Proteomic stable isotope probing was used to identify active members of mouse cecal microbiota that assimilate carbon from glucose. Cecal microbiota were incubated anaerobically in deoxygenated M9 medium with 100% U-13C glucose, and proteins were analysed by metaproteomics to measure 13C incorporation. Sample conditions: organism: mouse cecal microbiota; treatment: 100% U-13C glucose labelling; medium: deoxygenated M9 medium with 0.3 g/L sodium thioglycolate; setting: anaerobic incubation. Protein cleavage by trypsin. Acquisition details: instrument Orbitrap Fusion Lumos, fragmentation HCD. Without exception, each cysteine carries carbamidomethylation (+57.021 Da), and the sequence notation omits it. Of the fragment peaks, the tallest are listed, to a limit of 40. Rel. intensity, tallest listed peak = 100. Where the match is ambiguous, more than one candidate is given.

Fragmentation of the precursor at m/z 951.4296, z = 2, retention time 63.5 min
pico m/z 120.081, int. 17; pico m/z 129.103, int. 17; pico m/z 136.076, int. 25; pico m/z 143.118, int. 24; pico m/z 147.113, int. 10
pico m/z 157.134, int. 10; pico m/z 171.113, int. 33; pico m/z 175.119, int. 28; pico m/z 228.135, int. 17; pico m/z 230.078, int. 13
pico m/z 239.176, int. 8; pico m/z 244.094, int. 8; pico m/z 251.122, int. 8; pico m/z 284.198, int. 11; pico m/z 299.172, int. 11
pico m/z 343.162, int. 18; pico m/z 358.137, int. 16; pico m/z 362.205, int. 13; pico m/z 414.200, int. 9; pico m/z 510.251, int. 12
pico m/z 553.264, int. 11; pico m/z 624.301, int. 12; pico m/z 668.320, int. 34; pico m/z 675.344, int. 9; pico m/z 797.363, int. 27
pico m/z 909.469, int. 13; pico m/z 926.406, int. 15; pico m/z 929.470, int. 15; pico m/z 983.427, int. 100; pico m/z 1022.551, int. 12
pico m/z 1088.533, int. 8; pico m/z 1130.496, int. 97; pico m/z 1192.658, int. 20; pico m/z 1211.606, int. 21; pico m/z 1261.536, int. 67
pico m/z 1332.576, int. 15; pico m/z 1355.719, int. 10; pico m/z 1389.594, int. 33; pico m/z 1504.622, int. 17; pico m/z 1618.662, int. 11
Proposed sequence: VALNDGAMFGEEGTGFMR, probability 0.99
Chemical formula: C81H124N22O27S2
Theoretical neutral mass: 1900.8448 Da
Mass error: -0.1 ppm
Explained intensity: 77%
Bond coverage: 13 of 17
Measured neutral mass: 1900.845 Da
Stretches of unproven order: V1-A2, G13-T14, G15-M17
Peak labels: imm F at 120.081; a(2) at 143.118; b(2) at 171.113; y(1) at 175.119; LN internal at 228.135; ND internal at 230.078; DGA internal at 244.094; b(3) at 284.198; ALN internal at 299.172; LND internal at 343.162; NDGA internal at 358.137; ALND internal at 414.200; y(4) at 510.251; b(6)-NH3 at 553.264; b(7)-NH3 at 624.301; y(6) at 668.320; y(7) at 797.363; y(8) at 926.406; y(9) at 983.427; y(10) at 1130.496; y(11) at 1261.536; y(12) at 1332.576; y(13) at 1389.594; y(14) at 1504.622; y(15) at 1618.662
Further peaks fit a co-eluting peptide: GTTCQYGLIDTFALSQK/2 at m/z 951.97, with y(1) at 147.113; y(3) at 362.205; y(8) at 909.469; y(9) at 1022.551; y(11) at 1192.658; y(12) at 1355.719